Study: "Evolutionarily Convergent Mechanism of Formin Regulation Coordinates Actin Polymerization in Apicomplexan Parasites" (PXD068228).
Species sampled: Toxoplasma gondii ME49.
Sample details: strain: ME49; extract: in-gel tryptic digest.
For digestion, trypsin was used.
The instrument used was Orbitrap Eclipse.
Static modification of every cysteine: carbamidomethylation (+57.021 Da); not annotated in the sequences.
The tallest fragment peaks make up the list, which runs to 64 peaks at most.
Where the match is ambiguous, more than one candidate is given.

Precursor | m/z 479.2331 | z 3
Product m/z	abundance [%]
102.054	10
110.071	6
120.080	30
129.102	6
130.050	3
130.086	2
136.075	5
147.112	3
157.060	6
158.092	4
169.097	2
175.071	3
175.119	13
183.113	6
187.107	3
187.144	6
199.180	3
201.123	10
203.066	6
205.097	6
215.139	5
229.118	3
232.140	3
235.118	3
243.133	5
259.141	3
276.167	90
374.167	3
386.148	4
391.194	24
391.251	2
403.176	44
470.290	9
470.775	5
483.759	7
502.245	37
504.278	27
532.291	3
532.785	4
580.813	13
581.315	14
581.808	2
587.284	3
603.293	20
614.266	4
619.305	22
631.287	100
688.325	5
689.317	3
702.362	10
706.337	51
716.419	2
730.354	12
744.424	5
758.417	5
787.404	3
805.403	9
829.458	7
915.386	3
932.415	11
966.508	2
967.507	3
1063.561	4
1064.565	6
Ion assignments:
- 102.054: Imm-E
- 158.092: y1-17
- 169.097: internal-VS-18
- 175.071: internal-SD-28
- 175.119: y1
- 187.107: internal-VS
- 201.123: internal-VE-28
- 203.066: internal-SD
- 229.118: internal-VE
- 259.141: y2-17
- 276.167: y2
- 374.167: y3-17
- 386.148: b3-17
- 391.194: y3
- 403.176: b3
- 502.245: b4
- 504.278: y4
- 603.293: a5
- 614.266: b5-17
- 619.305: y5
- 631.287: b5
- 688.325: y6-18
- 702.362: a6
- 706.337: y6
- 730.354: b6
- 805.403: y7
- 915.386: b8-17
- 932.415: b8
Interpretation: RMDVEVSDIDTR
Estimated probability: 0.99
Chemical formula: C57H98N18O23S
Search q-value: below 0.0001
Residues the ladder does not order: R1-D3